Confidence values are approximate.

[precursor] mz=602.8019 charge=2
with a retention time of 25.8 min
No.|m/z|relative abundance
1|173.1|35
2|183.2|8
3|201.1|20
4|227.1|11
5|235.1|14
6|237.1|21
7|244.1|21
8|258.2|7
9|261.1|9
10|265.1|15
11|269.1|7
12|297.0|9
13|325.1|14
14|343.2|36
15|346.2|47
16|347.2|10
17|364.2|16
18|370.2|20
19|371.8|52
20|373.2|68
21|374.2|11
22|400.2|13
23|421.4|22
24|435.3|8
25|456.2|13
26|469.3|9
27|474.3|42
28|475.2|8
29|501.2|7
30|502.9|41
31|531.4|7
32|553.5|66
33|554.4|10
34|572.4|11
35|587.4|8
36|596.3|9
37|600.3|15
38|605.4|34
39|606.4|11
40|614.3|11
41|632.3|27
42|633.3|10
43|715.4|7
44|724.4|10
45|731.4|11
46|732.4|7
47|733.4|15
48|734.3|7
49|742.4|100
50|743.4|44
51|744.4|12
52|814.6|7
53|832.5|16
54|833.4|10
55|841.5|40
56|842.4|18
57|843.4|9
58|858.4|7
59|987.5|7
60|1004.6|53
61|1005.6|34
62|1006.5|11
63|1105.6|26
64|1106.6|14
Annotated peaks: 373.2 y3 +PEK, 474.3 y4 +T, 605.4 y5 +M, 742.4 y6 +H, 371.8 y6 2+, 841.5 y7 +V, 421.4 y7 2+, 1004.6 y8 +Y, 502.9 y8 2+, 1105.6 y9 +T, 553.5 y9 2+, 201.1 b2 +VT, 364.2 b3 +Y, 600.3 b5 +VH, 731.4 b6 +M, 832.5 b7 +T, 258.2 y2-H2O, 456.2 y4-H2O, 587.4 y5-H2O, 724.4 y6-H2O, 987.5 y8-NH3, 183.2 b2-H2O, 346.2 b3-H2O, 814.6 b7-H2O, 173.1 a2, 435.3 a4, 374.2 y3 M+1, 475.2 y4 M+1, 606.4 y5 M+1, 743.4 y6 M+1, 833.4 b7 M+1, 842.4 y7 M+1, 1005.6 y8 M+1, 1106.6 y9 M+1
Peptide call: VTYVHMTPEK - high, 90%
Precursor mass error: -5.4 ppm | Explained intensity: 71% | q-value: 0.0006 | Measured neutral mass: 1203.589 Da

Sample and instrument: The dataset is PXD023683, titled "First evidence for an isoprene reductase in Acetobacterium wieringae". Sample details: organism: enrichment culture (Acetobacterium wieringae and Comamonas sp.); material: cells; medium: H2/bicarbonate minimal medium; treatment: no isoprene; time: 10 days. Digestion protease: trypsin. Acquired on Orbitrap Fusion Lumos with HCD. Fragment m/z values are accurate only to about 0.5.